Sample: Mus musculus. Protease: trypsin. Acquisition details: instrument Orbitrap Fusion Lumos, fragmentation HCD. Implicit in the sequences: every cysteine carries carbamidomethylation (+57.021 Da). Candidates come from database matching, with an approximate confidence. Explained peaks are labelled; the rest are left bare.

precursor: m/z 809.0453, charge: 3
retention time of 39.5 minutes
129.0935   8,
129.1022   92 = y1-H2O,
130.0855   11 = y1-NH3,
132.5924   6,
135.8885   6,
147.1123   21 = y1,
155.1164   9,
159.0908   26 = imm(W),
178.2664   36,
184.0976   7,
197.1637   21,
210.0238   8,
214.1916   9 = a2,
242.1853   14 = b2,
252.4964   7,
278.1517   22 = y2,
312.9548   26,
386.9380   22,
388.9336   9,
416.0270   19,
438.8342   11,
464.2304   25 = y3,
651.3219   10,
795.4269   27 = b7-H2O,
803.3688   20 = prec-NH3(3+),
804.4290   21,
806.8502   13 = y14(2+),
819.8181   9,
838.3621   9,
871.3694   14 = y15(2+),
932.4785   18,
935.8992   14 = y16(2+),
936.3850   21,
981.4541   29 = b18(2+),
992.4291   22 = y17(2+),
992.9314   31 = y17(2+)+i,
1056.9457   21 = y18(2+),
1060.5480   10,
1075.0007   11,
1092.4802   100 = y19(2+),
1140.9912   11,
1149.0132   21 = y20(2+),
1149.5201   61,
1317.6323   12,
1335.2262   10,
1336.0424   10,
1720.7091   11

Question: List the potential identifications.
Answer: KIAELEEERSQGSTSNSDWMK (confidence 99%)

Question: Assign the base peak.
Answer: m/z 1092.4802: y19(2+), the last 19 residues (AELEEERSQGSTSNSDWMK), charge 2+.

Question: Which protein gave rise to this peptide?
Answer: Microtubule-associated protein 1B (Map1b, P14873), residues 327 to 347.

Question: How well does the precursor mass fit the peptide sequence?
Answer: Taking 809.0482 as the calculated m/z, the error equals -3.6 ppm.